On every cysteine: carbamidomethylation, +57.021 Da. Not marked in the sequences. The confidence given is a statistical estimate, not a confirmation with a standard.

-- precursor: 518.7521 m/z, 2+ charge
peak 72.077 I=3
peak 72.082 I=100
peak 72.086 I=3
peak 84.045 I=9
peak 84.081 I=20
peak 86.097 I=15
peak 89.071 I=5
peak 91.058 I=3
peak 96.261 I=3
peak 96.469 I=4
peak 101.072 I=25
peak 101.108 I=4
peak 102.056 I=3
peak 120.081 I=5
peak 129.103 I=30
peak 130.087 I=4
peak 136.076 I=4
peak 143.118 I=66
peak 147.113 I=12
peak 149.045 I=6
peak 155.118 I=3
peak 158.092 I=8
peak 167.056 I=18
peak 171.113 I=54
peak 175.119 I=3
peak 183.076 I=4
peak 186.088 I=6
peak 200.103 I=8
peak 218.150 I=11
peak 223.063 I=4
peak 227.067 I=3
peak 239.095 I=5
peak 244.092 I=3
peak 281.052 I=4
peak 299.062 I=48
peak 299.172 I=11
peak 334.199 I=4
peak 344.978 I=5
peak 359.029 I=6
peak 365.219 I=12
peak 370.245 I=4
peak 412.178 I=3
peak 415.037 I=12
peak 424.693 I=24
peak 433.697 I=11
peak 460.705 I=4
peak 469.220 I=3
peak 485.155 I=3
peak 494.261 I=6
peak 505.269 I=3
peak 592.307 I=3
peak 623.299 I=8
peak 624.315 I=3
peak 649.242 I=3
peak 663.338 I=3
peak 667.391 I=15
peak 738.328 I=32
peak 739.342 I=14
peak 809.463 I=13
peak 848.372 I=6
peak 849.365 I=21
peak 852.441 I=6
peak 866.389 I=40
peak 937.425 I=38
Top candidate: VAQDEEFAK, probability 0.99
Monoisotopic mass: 1035.4873 Da
Backbone bonds with an ion: 8 of 8
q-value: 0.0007
Organism: Pristionchus pacificus
Observed mass: 1035.490 Da
Identified fragments: 72.082 (V immonium) | 84.045 (E-H2O immonium) | 84.081 (K-NH3 immonium) | 101.072 (Q immonium) | 101.108 (K immonium) | 102.056 (E immonium) | 120.081 (F immonium) | 129.103 (y1-H2O) | 130.087 (y1-NH3) | 143.118 (a2) | 147.113 (y1) | 171.113 (b2) | 200.103 (AQ internal) | 218.150 (y2) | 244.092 (QD internal) | 299.172 (b3) | 365.219 (y3) | 424.693 (y7-H2O++) | 433.697 (y7++) | 460.705 (y8-NH3++) | 469.220 (y8++) | 494.261 (y4) | 623.299 (y5) | 738.328 (y6) | 848.372 (y7-H2O) | 849.365 (y7-NH3) | 866.389 (y7) | 937.425 (y8)

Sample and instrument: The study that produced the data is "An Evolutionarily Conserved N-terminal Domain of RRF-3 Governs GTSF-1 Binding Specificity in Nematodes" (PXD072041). The study's record names Caenorhabditis briggsae and Pristionchus pacificus. The sample: material: whole animals (gravid adults); genotype: wild type; treatment: IgG control (rabbit IgG); time: adult; extract: immunoprecipitation. Proteins were proteolysed with trypsin. Acquisition details: instrument Q Exactive Plus, fragmentation HCD.